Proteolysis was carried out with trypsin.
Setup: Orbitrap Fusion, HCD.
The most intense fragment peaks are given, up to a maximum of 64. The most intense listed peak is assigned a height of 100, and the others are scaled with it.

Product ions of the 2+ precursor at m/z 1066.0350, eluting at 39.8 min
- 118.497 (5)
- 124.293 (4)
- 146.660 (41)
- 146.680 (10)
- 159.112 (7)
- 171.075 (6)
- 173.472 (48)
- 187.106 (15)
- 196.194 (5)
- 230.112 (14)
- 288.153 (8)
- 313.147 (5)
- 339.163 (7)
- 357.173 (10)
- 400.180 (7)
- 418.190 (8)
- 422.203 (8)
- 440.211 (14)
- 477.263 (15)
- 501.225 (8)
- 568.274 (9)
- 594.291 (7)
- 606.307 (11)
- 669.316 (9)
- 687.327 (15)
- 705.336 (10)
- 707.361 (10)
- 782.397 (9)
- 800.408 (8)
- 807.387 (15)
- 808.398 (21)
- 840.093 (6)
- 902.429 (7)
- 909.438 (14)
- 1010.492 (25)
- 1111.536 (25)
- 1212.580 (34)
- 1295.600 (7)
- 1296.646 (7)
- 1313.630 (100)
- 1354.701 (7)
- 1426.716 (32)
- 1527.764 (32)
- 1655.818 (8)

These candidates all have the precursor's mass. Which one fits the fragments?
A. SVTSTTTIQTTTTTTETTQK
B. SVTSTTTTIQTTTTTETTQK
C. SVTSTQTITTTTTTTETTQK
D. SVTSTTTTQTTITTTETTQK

C - SVTSTQTITTTTTTTETTQK.

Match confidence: very strong
Fragment assignments: 159.112 a2; 187.106 b2; 230.112 internal-TQ; 288.153 b3; 357.173 b4-H2O; 418.190 internal-TSTQ; 477.263 y4; 606.307 y5; 687.327 b7-H2O; 705.336 b7; 800.408 b8-H2O; 808.398 y7; 909.438 y8; 1010.492 y9; 1111.536 y10; 1212.580 y11; 1313.630 y12; 1426.716 y13; 1527.764 y14; 1655.818 y15